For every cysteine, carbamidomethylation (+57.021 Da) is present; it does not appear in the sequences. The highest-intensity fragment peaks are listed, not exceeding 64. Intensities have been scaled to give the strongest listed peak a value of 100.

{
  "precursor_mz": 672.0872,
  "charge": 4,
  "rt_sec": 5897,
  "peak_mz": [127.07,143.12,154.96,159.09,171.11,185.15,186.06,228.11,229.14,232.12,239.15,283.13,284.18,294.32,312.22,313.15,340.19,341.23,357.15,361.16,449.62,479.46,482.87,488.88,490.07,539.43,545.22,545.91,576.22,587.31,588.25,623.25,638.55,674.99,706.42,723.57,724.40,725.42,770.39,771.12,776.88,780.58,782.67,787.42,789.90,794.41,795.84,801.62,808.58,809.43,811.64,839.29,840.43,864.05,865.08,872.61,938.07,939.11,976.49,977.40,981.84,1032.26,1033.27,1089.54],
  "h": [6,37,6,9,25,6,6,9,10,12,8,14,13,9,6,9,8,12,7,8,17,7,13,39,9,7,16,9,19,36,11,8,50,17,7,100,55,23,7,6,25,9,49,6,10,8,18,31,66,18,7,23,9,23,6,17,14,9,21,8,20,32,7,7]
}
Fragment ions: [(232.12, "y2+"), (361.16, "y3+"), (587.31, "y5+"), (294.32, "y5++"), (839.29, "y7+"), (976.49, "y8+"), (488.88, "y8++"), (1089.54, "y9+"), (545.22, "y9++"), (638.55, "y10++"), (723.57, "y12++"), (482.87, "y12+++"), (808.58, "y14++"), (539.43, "y14+++"), (872.61, "y15++"), (938.07, "y16++"), (1032.26, "y18++"), (782.67, "y21+++"), (801.62, "y22+++"), (171.11, "b2+"), (341.23, "b4+"), (623.25, "b7+"), (312.22, "b7++"), (811.64, "b9+"), (771.12, "y13-H2O++"), (794.41, "b9-NH3+"), (789.90, "b16-H2O++"), (143.12, "a2+"), (724.40, "y6+ or b8+"), (981.84, "b19++ or y17++"), (159.09, "imm(W)"), (588.25, "y5+ isotope"), (840.43, "y7+ isotope"), (977.40, "y8+ isotope")]
Call: GLLGPGQTSMQGIVAWLHDHPEEGR
Estimated probability: 0.99
Molecular formula: C117H181N35O36S | Theoretical neutral mass: 2684.3129 Da | Bond coverage: 15 of 24 | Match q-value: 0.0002 | Stretches of unproven order: G1-L2, P5-Q7, T8-S9, G12-I13, V14-A15, D19-H20, P21-E22, G24-R25

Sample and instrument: Organisms in this study: Rhizobium sp. Leaf68 and Sphingomonas sp. Leaf257. Cell pellets lysed in urea with sonication, reduced, alkylated, trypsin digested, C18 desalted; analysed by nanoUPLC on Orbitrap Fusion Tribrid, 3% ACN/0.1% FA resolubilization. enzyme=trypsin. The instrument in this experiment was Orbitrap Fusion; ions were fragmented by HCD. Fragment m/z values are accurate only to about 0.5.